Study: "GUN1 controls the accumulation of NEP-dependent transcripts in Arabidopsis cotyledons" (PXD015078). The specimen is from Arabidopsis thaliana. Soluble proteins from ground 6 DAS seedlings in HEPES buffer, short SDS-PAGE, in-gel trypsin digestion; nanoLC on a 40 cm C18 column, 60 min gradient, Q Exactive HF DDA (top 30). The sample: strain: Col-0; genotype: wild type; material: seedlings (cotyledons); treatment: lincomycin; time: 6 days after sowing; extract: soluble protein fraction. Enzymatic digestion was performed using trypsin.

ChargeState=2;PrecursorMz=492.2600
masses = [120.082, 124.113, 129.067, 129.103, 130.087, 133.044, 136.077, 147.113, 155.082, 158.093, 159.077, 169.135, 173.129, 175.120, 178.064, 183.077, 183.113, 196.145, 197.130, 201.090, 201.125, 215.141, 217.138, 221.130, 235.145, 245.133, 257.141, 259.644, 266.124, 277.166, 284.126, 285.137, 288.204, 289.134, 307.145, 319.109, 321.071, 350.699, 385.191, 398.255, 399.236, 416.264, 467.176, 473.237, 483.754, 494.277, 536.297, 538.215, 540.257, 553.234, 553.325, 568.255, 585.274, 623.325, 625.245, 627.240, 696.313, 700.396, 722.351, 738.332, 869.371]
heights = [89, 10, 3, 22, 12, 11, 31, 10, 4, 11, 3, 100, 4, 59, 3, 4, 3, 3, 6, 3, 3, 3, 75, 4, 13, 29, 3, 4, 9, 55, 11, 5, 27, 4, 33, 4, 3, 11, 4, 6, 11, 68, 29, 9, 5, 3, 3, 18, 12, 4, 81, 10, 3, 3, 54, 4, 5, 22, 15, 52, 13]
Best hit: (pyro)-QATFHQLR (almost certain, 99%)
Calculated monoisotopic mass: 982.4985 Da | Precursor mass error: +7.1 ppm | Explained intensity: 45% | Measured neutral mass: 982.505 Da | Order not fixed by the main ion series: Q1-A2
What each peak is: imm F at 120.08; y4 at 553.33; y3 at 416.26; y1 at 175.12; y4^2 at 277.17; y2 at 288.20; y5 at 700.40; a5 at 540.26; b3 at 284.13; y1-17 at 158.09; y3-17 at 399.24; y5^2 at 350.70; b5 at 568.26; int(HQ) at 266.12; y3-18 at 398.26; b6 at 696.31; int(FH) at 285.14; a2 at 155.08; b2 at 183.08; int(FH-28) at 257.14; y4-17 at 536.30